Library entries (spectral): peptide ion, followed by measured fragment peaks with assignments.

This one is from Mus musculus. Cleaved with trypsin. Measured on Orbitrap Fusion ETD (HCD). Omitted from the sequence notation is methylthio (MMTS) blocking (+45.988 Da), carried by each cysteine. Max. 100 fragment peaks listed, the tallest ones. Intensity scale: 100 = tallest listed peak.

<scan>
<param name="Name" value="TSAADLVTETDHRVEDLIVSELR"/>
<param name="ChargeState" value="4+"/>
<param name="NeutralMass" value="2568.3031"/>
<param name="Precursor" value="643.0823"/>
<mz_array>120.081 129.102 130.086 131.081 136.075 143.081 143.117 147.113 157.133 159.077 159.092 161.092 171.076 171.113 173.055 173.128 173.563 173.581 175.119 185.128 185.166 187.143 189.087 199.071 199.180 200.105 201.123 213.159 214.119 215.139 227.175 228.135 229.118 242.114 243.134 244.093 246.182 258.108 263.103 272.162 288.203 298.212 300.156 343.197 398.284 484.323 497.348 504.279 528.296 586.295 586.818 603.347 629.399 631.393 633.834 634.320 638.000 638.324 667.326 671.346 674.381 716.433 719.410 733.412 737.899 739.346 741.345 747.060 756.371 758.441 767.383 768.377 777.382 778.472 779.468 789.387 820.408 823.426 829.512 841.447 855.456 870.391 887.412 893.482 894.492 905.969 927.465 944.523 947.978 948.489 956.495 986.473 1006.027 1013.527 1023.517 1041.558 1043.602 1063.064 1120.593 1174.647</mz_array>
<intensity_array>44 19 7 6 31 13 8 15 7 10 13 19 14 6 15 13 8 91 16 11 12 9 14 6 13 6 24 6 6 8 13 8 16 14 6 14 6 18 7 6 17 9 9 8 10 21 7 18 6 6 7 25 17 12 8 6 7 9 8 7 7 6 6 47 7 12 9 9 10 18 7 7 7 9 27 12 7 6 18 20 7 6 7 17 38 21 7 46 7 11 100 7 41 7 11 19 7 12 7 6</intensity_array>
<annotation>"" "" "" "" "" "" "" "" "" "" "" "a2" "b2-H2O" "" "" "" "" "" "y1" "" "" "" "b2" "" "" "" "" "" "" "" "" "" "" "b3-H2O" "" "" "" "int(AAD)" "" "" "y2" "" "int(ADL)" "" "" "" "" "y4" "y9-H2O(2+)" "" "" "y5" "" "" "" "" "y16(3+)" "" "" "" "" "y6" "" "y12(2+)" "" "" "" "y19(3+)" "" "" "" "" "" "" "" "" "" "y22(3+)" "y7" "y14(2+)" "" "" "" "" "" "y15(2+)" "" "" "y16-NH3(2+)" "" "y16(2+)" "" "y17(2+)" "" "" "" "" "" "" ""</annotation>
</scan>
Confidence: 0.99

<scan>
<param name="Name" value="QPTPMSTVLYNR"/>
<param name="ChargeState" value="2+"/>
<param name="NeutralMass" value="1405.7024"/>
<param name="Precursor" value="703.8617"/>
<mz_array>120.080 129.102 130.086 136.075 143.118 147.112 171.113 173.092 173.581 175.119 187.072 187.144 198.087 199.180 201.087 208.109 209.104 217.134 226.120 227.174 229.119 240.134 245.077 248.160 257.161 258.109 258.145 260.197 263.104 275.171 283.144 299.137 309.157 311.138 327.133 334.139 342.202 359.157 361.245 373.283 374.244 391.235 407.195 417.247 421.210 423.264 426.168 426.240 428.292 443.252 445.247 465.204 476.272 477.275 508.716 509.225 522.274 530.342 536.264 537.298 557.339 558.333 565.305 565.764 582.325 586.555 623.423 652.323 664.382 666.343 668.822 685.439 686.323 686.836 694.854 695.355 722.308 737.384 765.415 767.279 812.403 834.449 838.432 839.420 852.454 904.345 905.337 909.467 938.501 973.483 979.528 980.517 983.500 1037.568 1077.507 1080.563 1095.531 1123.497 1181.609 1198.576</mz_array>
<intensity_array>36 31 14 100 7 34 9 10 58 14 6 10 6 8 7 9 9 10 5 7 9 7 8 22 10 17 15 14 11 17 73 9 8 13 10 9 37 6 20 7 7 25 6 8 12 8 24 6 8 8 10 6 14 32 6 6 10 7 8 25 9 12 6 13 10 7 7 6 6 7 6 11 9 8 40 51 8 20 22 7 6 6 31 8 16 11 9 22 22 6 7 31 9 18 9 20 38 6 17 24</intensity_array>
<annotation>"" "" "" "imm. Y" "" "" "" "" "" "y1" "" "" "" "" "" "b2-H2O" "" "" "b2" "" "" "" "" "" "" "" "" "" "" "" "" "" "b3-H2O" "" "" "" "" "" "" "" "" "" "b4-NH3" "" "" "" "" "" "" "" "" "" "" "int(TVLY)" "" "" "" "" "" "" "" "" "y4" "" "" "" "" "" "y5" "" "" "" "" "" "p-H2O(2+)" "p-NH3(2+)" "" "" "y6" "" "" "y7-H2O" "" "" "y7" "" "" "" "" "" "" "" "y8" "" "" "y9" "" "" "y10" ""</annotation>
</scan>
Confidence: 0.90

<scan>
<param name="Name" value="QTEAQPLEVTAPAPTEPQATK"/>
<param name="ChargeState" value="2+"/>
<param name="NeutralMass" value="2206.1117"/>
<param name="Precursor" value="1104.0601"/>
<mz_array>122.615 122.630 122.727 122.742 129.102 136.076 138.054 147.114 173.572 173.591 175.118 211.145 213.087 226.120 229.117 230.115 270.311 276.157 302.134 323.139 324.116 340.187 341.144 342.129 346.209 359.157 372.616 374.213 381.217 384.198 399.150 412.184 413.166 430.195 439.256 446.266 461.238 473.281 509.273 517.305 530.301 540.240 541.232 544.311 558.253 559.241 574.321 593.333 631.343 632.338 643.392 658.326 659.345 699.428 723.395 729.325 730.403 731.382 745.426 746.423 758.412 765.454 771.383 776.376 787.401 790.385 813.454 829.450 843.419 844.386 860.411 861.427 871.456 875.452 877.448 886.408 893.437 900.485 939.480 940.520 957.479 978.462 988.544 990.530 1013.598 1021.592 1039.609 1059.533 1075.564 1076.546 1085.565 1087.601 1110.586 1211.630 1310.704 1311.679 1439.730 1631.829 1649.883 1999.321</mz_array>
<intensity_array>6 3 3 2 2 3 2 1 19 5 3 1 2 2 1 2 1 2 2 1 2 2 2 4 5 2 1 4 2 2 2 4 3 3 3 2 6 2 2 2 3 3 3 13 4 2 2 2 8 3 2 9 8 2 2 2 7 2 4 10 5 3 3 4 2 2 5 5 2 2 3 2 13 3 5 2 2 6 2 8 3 2 3 3 2 2 100 3 4 2 25 7 8 10 6 2 2 2 12 3</intensity_array>
<annotation>"" "" "" "" "y1-H2O" "" "" "y1" "" "" "" "" "b2-NH3" "" "" "b2" "" "" "" "" "" "" "b3-H2O" "b3-NH3" "" "b3" "" "" "" "" "" "b4-H2O" "b4-NH3" "b4" "" "" "" "" "" "" "" "b5-H2O" "b5-NH3" "y5" "b5" "" "" "" "" "" "" "" "" "" "" "" "" "" "" "" "" "" "" "" "" "" "" "" "" "" "" "" "y8" "" "" "" "" "" "" "" "" "" "" "" "" "" "" "" "" "" "" "" "y11" "y12" "y13" "" "" "" "y16" ""</annotation>
</scan>
Confidence: 0.99

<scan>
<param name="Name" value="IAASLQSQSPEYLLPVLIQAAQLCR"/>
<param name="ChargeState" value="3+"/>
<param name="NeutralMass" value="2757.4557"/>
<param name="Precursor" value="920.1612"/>
<mz_array>120.080 129.102 136.075 139.740 147.113 169.133 173.567 173.586 175.118 183.149 185.129 187.107 197.128 199.181 201.123 211.144 215.140 216.097 227.103 242.150 243.134 245.077 249.160 254.150 256.166 277.155 310.213 324.116 325.188 326.172 343.199 390.167 395.301 423.297 437.201 439.265 456.284 503.249 538.237 551.358 556.788 565.260 584.342 592.262 629.339 636.298 638.819 694.859 695.354 702.345 707.335 751.402 755.386 774.390 781.395 782.408 798.412 798.895 799.422 805.380 818.378 825.447 835.395 848.415 851.448 868.450 879.439 886.460 903.473 948.478 970.493 980.508 1010.477 1029.506 1061.557 1095.537 1112.561 1122.667 1130.578 1134.666 1157.547 1160.625 1197.626 1241.653 1242.633 1243.650 1247.651 1254.629 1257.684 1271.649 1275.629 1370.752 1371.739 1372.760 1385.656 1386.675 1388.696 1389.729 1444.719 1501.788</mz_array>
<intensity_array>8 4 30 3 4 13 10 18 7 7 4 3 17 4 4 3 3 3 6 5 3 3 4 3 3 3 19 7 3 11 5 4 4 6 7 3 5 3 5 3 3 8 7 3 7 13 5 3 3 3 20 3 3 3 3 3 3 3 7 3 5 4 30 3 3 6 6 10 3 26 4 3 10 3 17 3 23 3 3 3 10 7 3 4 3 4 4 4 100 3 15 7 7 4 6 11 6 5 3 6</intensity_array>
<annotation>"" "" "imm. Y" "" "" "int(PV-CO)" "" "" "y1" "int(LP-CO)" "b2" "" "int(PV)" "" "int(SL)" "int(LP)" "" "int(QS)" "int(PE)" "int(LQ)" "" "" "int(YL-CO)" "" "b3" "int(YL)" "int(LPV)" "y2" "b4-H2O" "" "b4" "int(PEY)" "" "int(LLPV)" "y3" "" "b5" "int(PEYL)" "" "int(PVLIQ)" "" "y4" "b6" "" "y11(2+)" "y5" "" "" "" "" "y6" "" "" "" "" "b8-NH3" "" "" "b8" "" "y7-NH3" "" "y7" "" "" "b9-H2O" "" "b9" "" "y8" "" "y17(2+)" "" "" "y9" "b11-NH3" "b11" "" "" "" "" "y10" "" "" "" "y22-NH3(2+)" "" "" "y11" "" "b12" "y12" "" "" "" "" "b13" "" "" "b14"</annotation>
</scan>
Confidence: 0.99

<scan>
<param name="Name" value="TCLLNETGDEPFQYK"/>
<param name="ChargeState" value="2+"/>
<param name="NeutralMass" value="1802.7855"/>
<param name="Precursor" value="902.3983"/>
<mz_array>120.080 129.102 130.086 136.075 147.112 173.129 173.581 175.053 175.119 199.180 201.123 214.118 221.128 223.057 227.101 227.175 228.135 244.093 251.052 251.152 260.198 261.157 284.160 310.177 319.115 327.130 343.160 345.144 357.176 364.137 373.187 421.212 433.158 438.238 455.233 456.242 488.309 511.302 525.267 526.261 528.268 529.271 536.256 543.282 574.237 585.305 590.195 603.352 610.378 613.282 621.298 624.338 625.336 626.326 642.353 664.297 682.360 688.312 703.283 708.351 720.302 725.396 726.373 756.436 760.345 775.330 793.392 811.403 843.379 852.987 861.388 884.518 885.510 888.460 893.428 926.444 956.471 957.462 958.460 974.495 975.474 983.459 1033.469 1040.497 1046.538 1047.557 1049.516 1073.569 1084.503 1090.537 1133.551 1191.603 1195.541 1213.559 1231.610 1300.649 1310.567 1327.594 1440.665 1575.856</mz_array>
<intensity_array>24 33 15 36 25 10 81 12 14 10 14 8 27 39 9 10 13 21 84 9 9 12 28 22 8 8 18 12 9 63 35 14 8 12 8 10 11 10 10 13 12 16 9 25 10 8 8 14 11 9 8 13 16 8 33 8 100 8 9 15 12 8 14 10 16 8 25 38 8 21 8 23 17 23 7 10 10 8 11 13 13 61 9 10 10 7 14 7 77 9 9 8 17 32 13 8 11 68 15 11</intensity_array>
<annotation>"imm. F" "y1-H2O" "y1-NH3" "imm. Y" "y1" "" "" "" "" "int(LL-CO)" "" "" "" "a2" "int(EP)" "int(LL)" "int(LN)" "int(NE)" "b2" "" "" "" "" "y2" "" "int(NET-H2O)" "" "int(NET)" "int(LNE)" "b3" "int(PFQ)" "y3-NH3" "" "y3" "" "" "" "" "" "" "" "" "int(PFQY)" "" "b5-NH3" "y4" "" "" "" "" "" "" "" "" "" "y11(2+)" "y5" "" "b6-NH3" "" "b6" "" "" "" "" "" "y6-H2O" "y6" "y14-NH3(2+)" "" "" "" "" "" "" "y7" "" "" "" "" "" "y8" "" "" "" "" "" "" "y9" "" "" "" "y10-H2O" "y10" "" "" "y11-NH3" "y11" "y12" ""</annotation>
</scan>
Confidence: 0.99